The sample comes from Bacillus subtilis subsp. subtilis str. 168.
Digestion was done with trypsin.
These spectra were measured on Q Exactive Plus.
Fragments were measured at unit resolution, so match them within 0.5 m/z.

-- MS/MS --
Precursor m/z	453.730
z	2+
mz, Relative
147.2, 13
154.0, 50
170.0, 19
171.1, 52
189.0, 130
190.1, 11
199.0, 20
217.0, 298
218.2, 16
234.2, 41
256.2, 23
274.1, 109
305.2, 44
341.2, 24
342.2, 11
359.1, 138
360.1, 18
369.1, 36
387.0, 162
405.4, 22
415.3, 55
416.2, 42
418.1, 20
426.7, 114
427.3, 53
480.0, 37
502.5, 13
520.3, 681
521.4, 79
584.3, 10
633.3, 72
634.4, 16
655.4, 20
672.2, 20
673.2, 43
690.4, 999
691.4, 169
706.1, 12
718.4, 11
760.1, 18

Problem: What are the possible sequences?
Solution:
* SEGISQASK (99%)

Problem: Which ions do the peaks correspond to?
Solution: [(189.0, "a2"), (217.0, "b2"), (234.2, "y2"), (256.2, "b3-H2O"), (274.1, "b3"), (305.2, "y3"), (359.1, "a4"), (369.1, "b4-H2O"), (387.0, "b4"), (415.3, "y4-H2O"), (520.3, "y5"), (521.4, "y5 isotope"), (633.3, "y6"), (634.4, "y6 isotope"), (655.4, "b7-H2O"), (672.2, "y7-H2O"), (673.2, "b7"), (690.4, "y7"), (691.4, "y7 isotope")]

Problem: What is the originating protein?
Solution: Heme-based aerotactic transducer HemAT (hemAT, O07621), residues 227 to 235.